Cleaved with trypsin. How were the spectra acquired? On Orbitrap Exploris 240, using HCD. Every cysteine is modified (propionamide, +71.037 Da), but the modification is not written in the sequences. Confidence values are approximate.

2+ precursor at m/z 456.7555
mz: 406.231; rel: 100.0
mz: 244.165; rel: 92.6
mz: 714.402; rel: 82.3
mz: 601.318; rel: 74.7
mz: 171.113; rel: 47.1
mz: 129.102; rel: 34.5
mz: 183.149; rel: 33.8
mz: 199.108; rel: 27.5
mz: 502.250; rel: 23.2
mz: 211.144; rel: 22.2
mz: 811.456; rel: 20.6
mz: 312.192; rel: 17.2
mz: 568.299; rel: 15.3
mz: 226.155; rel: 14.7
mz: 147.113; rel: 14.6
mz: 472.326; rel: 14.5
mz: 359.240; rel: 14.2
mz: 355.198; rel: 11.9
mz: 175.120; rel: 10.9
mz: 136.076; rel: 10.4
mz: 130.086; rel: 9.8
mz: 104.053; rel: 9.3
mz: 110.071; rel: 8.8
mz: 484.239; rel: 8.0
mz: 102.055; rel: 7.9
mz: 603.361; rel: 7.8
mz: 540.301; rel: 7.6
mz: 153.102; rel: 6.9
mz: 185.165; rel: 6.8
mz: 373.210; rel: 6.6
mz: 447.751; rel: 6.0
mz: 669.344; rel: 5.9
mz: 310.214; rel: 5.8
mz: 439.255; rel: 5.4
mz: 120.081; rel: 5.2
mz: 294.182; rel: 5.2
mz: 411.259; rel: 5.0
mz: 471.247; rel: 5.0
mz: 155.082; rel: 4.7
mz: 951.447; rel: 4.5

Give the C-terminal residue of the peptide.
The residue is lysine (K).

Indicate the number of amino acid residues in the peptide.
8 residues.

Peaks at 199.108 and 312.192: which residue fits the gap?
Delta = 113.084; match: leucine or isoleucine (L/I) (residue mass 113.084).

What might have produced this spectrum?
* TPLVEEPK, high, 99%

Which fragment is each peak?
102.055 imm E
129.102 y1-H2O
130.086 y1-NH3
147.113 y1
171.113 a2
183.149 int. PL-CO
199.108 b2
211.144 int. PL
226.155 y2-H2O
244.165 y2
294.182 b3-H2O
310.214 int. PLV
312.192 b3
355.198 y3-H2O
373.210 y3
406.231 y7++
411.259 b4
439.255 int. PLVE
447.751 precursor-H2O++
471.247 int. LVEE
484.239 y4-H2O
502.250 y4
540.301 b5
568.299 int. PLVEE
601.318 y5
669.344 b6
714.402 y6
811.456 y7

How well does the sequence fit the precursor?
The calculated m/z comes out at 456.7555, for an error of +0.1 ppm.

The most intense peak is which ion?
The annotation at m/z 406.231 is y7++, which stands for the last 7 residues (PLVEEPK), charge 2+.

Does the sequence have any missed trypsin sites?
No missed cleavages.

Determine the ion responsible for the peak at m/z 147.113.
The m/z 147.113 peak is y1, meaning the last residue (K), charge 1+.